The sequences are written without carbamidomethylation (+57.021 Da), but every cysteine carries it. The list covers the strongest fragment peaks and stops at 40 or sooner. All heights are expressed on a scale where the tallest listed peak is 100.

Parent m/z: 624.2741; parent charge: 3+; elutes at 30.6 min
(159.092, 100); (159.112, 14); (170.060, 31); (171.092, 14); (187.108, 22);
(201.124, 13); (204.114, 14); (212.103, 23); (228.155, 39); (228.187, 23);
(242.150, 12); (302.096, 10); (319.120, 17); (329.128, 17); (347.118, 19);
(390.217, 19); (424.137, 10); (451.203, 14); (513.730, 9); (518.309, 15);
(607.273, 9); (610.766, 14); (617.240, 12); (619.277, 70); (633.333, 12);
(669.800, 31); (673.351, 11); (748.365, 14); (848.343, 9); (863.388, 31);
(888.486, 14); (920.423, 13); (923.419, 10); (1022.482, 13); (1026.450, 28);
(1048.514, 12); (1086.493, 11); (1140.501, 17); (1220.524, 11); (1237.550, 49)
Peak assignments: [(159.09, "Imm-W"), (619.28, "y10++"), (1237.55, "y10"), (863.39, "y7"), (669.80, "y11++"), (1026.45, "y8"), (212.10, "int(PN)"), (187.11, "int(SV)"), (347.12, "b2"), (390.22, "y3"), (1140.50, "y9"), (319.12, "a2"), (518.31, "y4"), (610.77, "y10-NH3++"), (748.37, "y6"), (159.11, "int(SV-CO)"), (201.12, "int(VT)"), (633.33, "y5"), (1220.52, "y10-NH3"), (513.73, "y8++")]
Rank 1: WCSVTPNYDDDKGWK
ID confidence: 0.99
Mods: only the fixed ones
Molecular formula: C83H115N21O27S
Monoisotopic mass: 1869.7992 Da
Share of listed intensity explained: 64%
Backbone bonds with an ion: 10 of 14
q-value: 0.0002
Source protein: Fibronectin type-II domain-containing protein (A0A3Q2IDD1)
Protein positions: 70-84
Neutral mass: 1869.800 Da
Order taken from the database: W1-C2, S3-V4, G13-K15

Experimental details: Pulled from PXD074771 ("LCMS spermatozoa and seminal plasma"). Sample organism: Equus caballus. Experimental condition: material: spermatozoa (semen pellet). The protease here was trypsin. Fragmentation was carried out by HCD, with Q Exactive HF as the instrument.